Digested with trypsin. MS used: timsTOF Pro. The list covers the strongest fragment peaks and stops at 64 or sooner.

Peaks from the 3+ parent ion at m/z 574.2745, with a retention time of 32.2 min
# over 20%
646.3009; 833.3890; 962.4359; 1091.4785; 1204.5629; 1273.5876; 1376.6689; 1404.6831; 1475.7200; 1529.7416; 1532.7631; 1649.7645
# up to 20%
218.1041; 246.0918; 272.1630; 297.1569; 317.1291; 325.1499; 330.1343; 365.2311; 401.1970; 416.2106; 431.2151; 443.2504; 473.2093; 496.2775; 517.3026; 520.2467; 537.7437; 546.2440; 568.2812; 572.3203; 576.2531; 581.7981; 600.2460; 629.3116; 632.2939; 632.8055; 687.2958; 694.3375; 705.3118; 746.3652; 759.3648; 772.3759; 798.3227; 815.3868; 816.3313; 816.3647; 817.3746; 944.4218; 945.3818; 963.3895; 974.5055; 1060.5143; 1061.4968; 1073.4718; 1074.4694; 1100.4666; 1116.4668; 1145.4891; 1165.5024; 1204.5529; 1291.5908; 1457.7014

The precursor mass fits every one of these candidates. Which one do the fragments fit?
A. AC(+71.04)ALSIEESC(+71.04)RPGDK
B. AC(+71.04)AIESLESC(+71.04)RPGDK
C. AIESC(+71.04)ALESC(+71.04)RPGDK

Candidate A: AC(+71.04)ALSIEESC(+71.04)RPGDK. Per candidate, the matched b and y ions number 16 for A, 13 for B and 8 for C.

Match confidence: 99%
Assignments:
b2+: 246.0918
int ALS: 272.1630
b3+: 317.1291
y4+: 416.2106
int LSIE: 443.2504
y8-NH3++: 473.2093
y9++: 546.2440
y5+: 572.3203
y11++: 646.3009
y12-NH3++: 694.3375
y6+: 746.3652
b7+: 759.3648
y7-H2O+: 815.3868
y7-NH3+: 816.3647
y7+: 833.3890
y8-H2O+: 944.4218
y8+: 962.4359
y9-H2O+: 1073.4718
y9-NH3+: 1074.4694
y9+: 1091.4785
y10+: 1204.5629
y11-H2O+: 1273.5876
y11+: 1291.5908
y12+: 1404.6831
y13-H2O+: 1457.7014
y13+: 1475.7200
y14+: 1649.7645